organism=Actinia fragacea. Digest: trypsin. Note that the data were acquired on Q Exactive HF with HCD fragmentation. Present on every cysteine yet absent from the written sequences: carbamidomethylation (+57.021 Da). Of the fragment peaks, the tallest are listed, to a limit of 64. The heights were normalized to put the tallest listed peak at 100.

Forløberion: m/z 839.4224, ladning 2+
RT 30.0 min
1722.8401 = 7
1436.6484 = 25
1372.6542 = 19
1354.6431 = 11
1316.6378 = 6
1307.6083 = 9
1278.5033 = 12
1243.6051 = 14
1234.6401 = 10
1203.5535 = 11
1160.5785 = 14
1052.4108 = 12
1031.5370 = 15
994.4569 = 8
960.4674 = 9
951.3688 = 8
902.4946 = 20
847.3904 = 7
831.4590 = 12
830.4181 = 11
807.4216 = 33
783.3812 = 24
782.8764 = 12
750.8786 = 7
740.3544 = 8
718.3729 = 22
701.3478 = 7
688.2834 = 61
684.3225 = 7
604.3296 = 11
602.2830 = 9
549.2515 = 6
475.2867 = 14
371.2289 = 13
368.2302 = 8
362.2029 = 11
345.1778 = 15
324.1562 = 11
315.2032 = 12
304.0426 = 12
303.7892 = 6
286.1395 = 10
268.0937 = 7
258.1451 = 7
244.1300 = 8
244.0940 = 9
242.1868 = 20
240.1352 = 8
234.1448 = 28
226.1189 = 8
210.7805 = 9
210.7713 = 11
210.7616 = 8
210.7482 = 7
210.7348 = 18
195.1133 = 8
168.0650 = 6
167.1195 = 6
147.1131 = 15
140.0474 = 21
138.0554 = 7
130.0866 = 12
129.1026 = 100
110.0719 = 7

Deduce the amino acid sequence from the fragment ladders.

For precursor m/z 839.4224 and charge 2+: neutral mass 1676.830 Da.

Reading from the C-terminal end, the y series starts at water plus a proton (19.018):
y1 147.1131: +128.0953 = K
y2 234.1448: +87.0317 = S
y3 362.2029: +128.0581 = Q
y4 475.2867: +113.0838 = L/I
y5 604.3296: +129.0429 = E
y6 718.3729: +114.0433 = N
y7 831.4590: +113.0861 = L/I
y8 902.4946: +71.0356 = A
y9 1031.5370: +129.0424 = E
y10 1160.5785: +129.0415 = E
y11 1307.6083: +147.0298 = M(+15.99)
y12 1436.6484: +129.0401 = E
Difference between MH+ and the last y ion: 241.19 = a mass that would fit K + L/I

b ladder from the N-terminus, baseline proton = 1.007:
b2 242.1868: +241.1795 = a mass that would fit K + L/I
b3 371.2289: +129.0421 = E
b ion 847.3904: +476.1615 = an unassigned stretch
b ion 960.4674: +113.0770 = L/I
b ion 1203.5535: +243.0861 = a mass that would fit D + Q, or E + N, or G + W
b ion 1316.6378: +113.0843 = L/I
Remaining mass between the last b ion and MH+ - H2O: 343.19 = an unassigned stretch

That gives <241.1795>EM(ox)EEALNELQSK; these steps do not settle the rest. L = Leu or Ile.

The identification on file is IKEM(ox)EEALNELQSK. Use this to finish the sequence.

IK weighs 241.179, for the gap of 241.1795.
The peptide's calculated mass is 1676.829 Da.

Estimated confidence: very strong, 99%
Assignments:
147.1131 → y1
234.1448 → y2
362.2029 → y3
475.2867 → y4
604.3296 → y5
718.3729 → y6
831.4590 → y7
902.4946 → y8
1031.5370 → y9
1160.5785 → y10
1307.6083 → y11
1436.6484 → y12
782.8764 → y13++
242.1868 → b2
371.2289 → b3
847.3904 → b7
960.4674 → b8
1203.5535 → b10
602.2830 → b10++
1316.6378 → b11
129.1026 → y1-H2O
130.0866 → y1-NH3
345.1778 → y3-NH3
701.3478 → y6-NH3
1372.6542 → y12-CH4SO
750.8786 → y13-CH4SO++
807.4216 → precursor-CH4SO++
830.4181 → precursor-H2O++